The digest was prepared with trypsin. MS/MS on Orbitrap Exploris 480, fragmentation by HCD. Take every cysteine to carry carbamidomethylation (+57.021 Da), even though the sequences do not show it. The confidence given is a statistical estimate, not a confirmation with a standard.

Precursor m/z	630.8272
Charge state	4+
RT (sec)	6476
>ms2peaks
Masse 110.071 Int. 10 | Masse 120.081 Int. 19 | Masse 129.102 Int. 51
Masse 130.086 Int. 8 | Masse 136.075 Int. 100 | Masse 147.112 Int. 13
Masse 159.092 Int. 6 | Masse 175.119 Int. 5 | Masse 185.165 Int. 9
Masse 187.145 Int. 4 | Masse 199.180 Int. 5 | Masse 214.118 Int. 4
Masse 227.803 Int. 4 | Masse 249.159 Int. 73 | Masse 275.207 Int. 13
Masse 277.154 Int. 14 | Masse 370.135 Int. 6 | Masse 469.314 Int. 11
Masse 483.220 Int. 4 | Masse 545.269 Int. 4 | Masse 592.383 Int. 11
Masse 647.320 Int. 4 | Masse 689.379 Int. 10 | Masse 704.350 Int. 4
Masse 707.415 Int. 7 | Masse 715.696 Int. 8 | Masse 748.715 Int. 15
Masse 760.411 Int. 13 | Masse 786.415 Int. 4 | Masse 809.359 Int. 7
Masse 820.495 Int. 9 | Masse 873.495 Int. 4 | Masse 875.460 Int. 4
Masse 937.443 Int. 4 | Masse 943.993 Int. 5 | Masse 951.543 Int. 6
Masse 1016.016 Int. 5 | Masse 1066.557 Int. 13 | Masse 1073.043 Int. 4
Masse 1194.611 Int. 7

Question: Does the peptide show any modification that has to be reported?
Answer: No, there is none to report.

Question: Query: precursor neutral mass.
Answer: 2519.280 Da; that is (m/z − 1.00728) times 4.

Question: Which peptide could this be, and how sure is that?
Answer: YIVNGSHEANKLQDMLDGFIKK 99%

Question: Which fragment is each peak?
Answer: {"imm(Y)": 136.075, "a2": 249.159, "y1-H2O": 129.102, "imm(F)": 120.081, "y20^3": 748.715, "b2": 277.154, "y1": 147.112, "y2": 275.207, "y9": 1066.557, "y5": 592.383, "imm(H)": 110.071, "y7": 820.495, "y1-NH3": 130.086, "y19^3": 715.696, "y10": 1194.611, "y6": 707.415, "y8": 951.543, "y18^2": 1016.016, "y16^2": 943.993, "y19^2": 1073.043, "y21^3": 786.415, "y15^2": 875.460, "int. VN": 214.118}

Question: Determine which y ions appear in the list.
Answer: y1, y2, y5, y6, y7, y8, y9, y10, y15, y16, y18, y19, y20 and y21.